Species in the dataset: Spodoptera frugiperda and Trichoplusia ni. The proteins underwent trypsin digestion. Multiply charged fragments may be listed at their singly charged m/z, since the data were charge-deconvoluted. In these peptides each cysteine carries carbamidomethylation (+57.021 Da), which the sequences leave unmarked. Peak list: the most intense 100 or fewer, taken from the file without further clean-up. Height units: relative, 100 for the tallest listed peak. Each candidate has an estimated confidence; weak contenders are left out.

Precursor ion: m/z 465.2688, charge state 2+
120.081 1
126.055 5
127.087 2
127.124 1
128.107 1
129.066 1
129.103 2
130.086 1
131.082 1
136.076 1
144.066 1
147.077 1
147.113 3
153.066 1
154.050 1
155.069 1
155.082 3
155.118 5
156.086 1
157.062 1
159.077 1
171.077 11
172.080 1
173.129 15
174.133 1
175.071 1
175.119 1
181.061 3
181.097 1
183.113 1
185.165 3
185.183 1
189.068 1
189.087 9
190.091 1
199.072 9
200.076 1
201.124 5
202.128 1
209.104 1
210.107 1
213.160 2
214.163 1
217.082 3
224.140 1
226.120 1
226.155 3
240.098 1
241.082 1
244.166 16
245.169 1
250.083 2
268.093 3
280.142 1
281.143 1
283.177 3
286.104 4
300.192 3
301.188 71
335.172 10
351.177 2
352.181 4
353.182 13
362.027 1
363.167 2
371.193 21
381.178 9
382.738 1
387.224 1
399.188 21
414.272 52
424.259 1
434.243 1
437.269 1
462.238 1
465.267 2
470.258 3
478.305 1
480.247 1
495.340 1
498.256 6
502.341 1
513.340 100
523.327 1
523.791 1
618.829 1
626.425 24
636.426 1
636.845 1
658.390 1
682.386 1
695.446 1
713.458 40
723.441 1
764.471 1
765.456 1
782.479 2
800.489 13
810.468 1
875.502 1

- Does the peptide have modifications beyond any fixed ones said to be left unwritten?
  No reportable modification.

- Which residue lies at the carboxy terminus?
  The residue is lysine (K).

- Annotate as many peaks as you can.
  147.113 (y1 +K), 244.166 (y2 +P), 301.188 (y3 +G), 414.272 (y4 +I), 513.340 (y5 +V), 626.425 (y6 +I), 713.458 (y7 +S), 800.489 (y8 +S), 217.082 (b2 +ES), 129.103 (y1-H2O), 130.086 (y1-NH3), 226.155 (y2-H2O), 283.177 (y3-H2O), 695.446 (y7-H2O), 782.479 (y8-H2O), 199.072 (b2-H2O), 286.104 (b3-H2O), 399.188 (b4-H2O), 498.256 (b5-H2O), 189.087 (a2), 465.267 (p²⁺), 127.087 (internal GP-CO), 147.077 (internal SS-CO), 155.082 (internal GP), 157.062 (internal SS-H2O), 173.129 (internal SI-CO), 175.071 (internal SS), 183.113 (internal SI-H2O), 185.165 (internal IV-CO), 201.124 (internal SI), 213.160 (internal IV), 300.192 (internal SIV), 387.224 (internal SSIV), 156.086 (internal GP+i), 174.133 (internal SI-CO+i), 190.091 (a2+i), 200.076 (b2-H2O+i), 202.128 (internal SI+i), 214.163 (internal IV+i), 245.169 (y2+i)

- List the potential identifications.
  ESSIVIGPK (confident, 99%)

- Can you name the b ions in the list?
  b2.

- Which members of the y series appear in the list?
  y1, y2, y3, y4, y5, y6, y7 and y8.